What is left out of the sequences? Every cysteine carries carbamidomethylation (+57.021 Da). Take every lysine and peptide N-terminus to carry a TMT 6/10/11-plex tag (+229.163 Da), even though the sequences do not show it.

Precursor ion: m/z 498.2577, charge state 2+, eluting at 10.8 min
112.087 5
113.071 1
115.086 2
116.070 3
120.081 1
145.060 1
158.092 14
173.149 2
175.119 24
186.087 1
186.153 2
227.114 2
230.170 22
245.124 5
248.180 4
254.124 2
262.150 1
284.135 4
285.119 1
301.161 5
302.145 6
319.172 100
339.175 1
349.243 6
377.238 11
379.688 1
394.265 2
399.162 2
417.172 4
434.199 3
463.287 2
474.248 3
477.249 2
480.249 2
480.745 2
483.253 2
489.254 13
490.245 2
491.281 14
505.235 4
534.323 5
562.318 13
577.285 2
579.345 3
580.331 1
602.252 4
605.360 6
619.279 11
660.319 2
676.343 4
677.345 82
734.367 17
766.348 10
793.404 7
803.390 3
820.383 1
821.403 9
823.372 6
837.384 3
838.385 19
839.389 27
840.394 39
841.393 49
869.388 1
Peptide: FNADGSR (prob. 99%)
Chemical formula: C39[13C]4H67N12[15N]O14; Theoretical neutral mass: 994.5035 Da; Explained intensity: 65%; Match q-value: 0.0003; Protein's organism: Chaetomium thermophilum; Stretches of unproven order: none
Peaks accounted for:
175.119	y1
262.150	y2
319.172	y3
434.199	y4
505.235	y5
619.279	y6
377.238	b1
491.281	b2
562.318	b3
677.345	b4
734.367	b5
821.403	b6
158.092	y1-17
245.124	y2-17
301.161	y3-18
302.145	y3-17
417.172	y4-17
602.252	y6-17
660.319	b4-17
803.390	b6-18
349.243	a1
463.287	a2
534.323	a3
793.404	a6
489.254	parent-18^2
145.060	internal GS
186.087	internal NA
112.087	Imm-R-17
120.081	Imm-F
230.170	intact tag

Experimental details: The analysed material came from Thermochaetoides thermophila. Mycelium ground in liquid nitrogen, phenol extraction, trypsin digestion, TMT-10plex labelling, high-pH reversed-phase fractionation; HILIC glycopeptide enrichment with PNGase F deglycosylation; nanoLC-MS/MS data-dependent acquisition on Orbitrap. The sample: strain: CGMCC 3.17990; material: mycelium; medium: CCM medium; time: 3 days growth; temperature: 30, 50 and 55 °C mixed in one TMT set; fraction: 18. Digested with trypsin. Mass spectrometer: Q Exactive Plus. Fragmentation method: HCD.